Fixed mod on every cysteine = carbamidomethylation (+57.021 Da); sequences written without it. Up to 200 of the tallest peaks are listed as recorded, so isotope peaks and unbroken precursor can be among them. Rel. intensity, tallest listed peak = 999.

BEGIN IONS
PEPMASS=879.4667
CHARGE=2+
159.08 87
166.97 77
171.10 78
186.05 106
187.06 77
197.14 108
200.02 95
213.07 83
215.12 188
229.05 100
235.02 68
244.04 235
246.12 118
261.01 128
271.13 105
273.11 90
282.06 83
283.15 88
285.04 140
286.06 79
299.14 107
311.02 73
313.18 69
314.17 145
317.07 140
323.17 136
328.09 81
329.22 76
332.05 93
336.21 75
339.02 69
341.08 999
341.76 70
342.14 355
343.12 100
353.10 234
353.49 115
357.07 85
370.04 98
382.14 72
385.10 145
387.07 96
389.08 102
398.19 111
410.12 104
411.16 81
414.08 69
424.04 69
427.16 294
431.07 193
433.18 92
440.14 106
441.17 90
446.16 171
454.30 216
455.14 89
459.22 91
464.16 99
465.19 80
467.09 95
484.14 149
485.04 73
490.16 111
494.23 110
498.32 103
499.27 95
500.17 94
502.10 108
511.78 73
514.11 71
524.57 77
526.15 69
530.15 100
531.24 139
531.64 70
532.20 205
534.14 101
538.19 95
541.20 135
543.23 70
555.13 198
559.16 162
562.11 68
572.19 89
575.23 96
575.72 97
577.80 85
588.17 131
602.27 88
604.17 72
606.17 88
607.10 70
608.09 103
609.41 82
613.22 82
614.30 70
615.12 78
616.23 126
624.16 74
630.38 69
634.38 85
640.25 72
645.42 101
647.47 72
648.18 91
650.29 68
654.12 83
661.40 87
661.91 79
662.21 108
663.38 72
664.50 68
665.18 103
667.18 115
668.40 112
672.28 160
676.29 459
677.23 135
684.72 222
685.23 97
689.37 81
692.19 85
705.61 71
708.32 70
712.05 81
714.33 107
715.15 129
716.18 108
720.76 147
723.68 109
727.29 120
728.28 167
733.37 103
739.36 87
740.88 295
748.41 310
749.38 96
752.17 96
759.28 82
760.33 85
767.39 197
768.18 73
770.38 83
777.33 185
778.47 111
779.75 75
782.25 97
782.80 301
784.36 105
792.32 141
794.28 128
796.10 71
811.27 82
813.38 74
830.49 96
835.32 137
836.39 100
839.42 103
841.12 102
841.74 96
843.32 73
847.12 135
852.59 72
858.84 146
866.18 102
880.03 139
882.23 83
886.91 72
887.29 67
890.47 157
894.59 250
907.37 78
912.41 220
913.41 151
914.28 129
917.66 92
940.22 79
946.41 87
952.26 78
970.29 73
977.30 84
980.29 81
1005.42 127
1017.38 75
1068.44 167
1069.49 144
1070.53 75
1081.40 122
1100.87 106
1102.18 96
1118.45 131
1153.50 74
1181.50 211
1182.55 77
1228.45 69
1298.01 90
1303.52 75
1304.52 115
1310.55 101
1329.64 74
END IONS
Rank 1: LGMGAFLGVAQGSDLPPK (98%)
Mods: none; Calculated monoisotopic mass: 1756.9182 Da; Precursor mass error: +0.4 ppm; Backbone bonds with an ion: 7 of 17; Precursor neutral mass: 1756.919 Da; Order not fixed by the main ion series: L1-G2, M3-F6, G8-V9, A10-D14, P17-K18
Fragment ions:
244.04	y_2
341.08	y_3
912.41	y_9
1068.44	y_11
1181.50	y_12
171.10	b_2
1304.52	b_14
559.16	b_6-H2O
672.28	b_7-H2O
662.21	a_7
913.41	y_9 13C
1069.49	y_11 13C
1182.55	y_12 13C

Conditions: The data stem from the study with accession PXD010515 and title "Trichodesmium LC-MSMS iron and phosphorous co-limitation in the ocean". Sample organism: Trichodesmium erythraeum IMS101. Digestion of the proteins employed trypsin. These spectra were measured on Orbitrap Fusion. Fragments were measured at unit resolution, so match them within 0.5 m/z.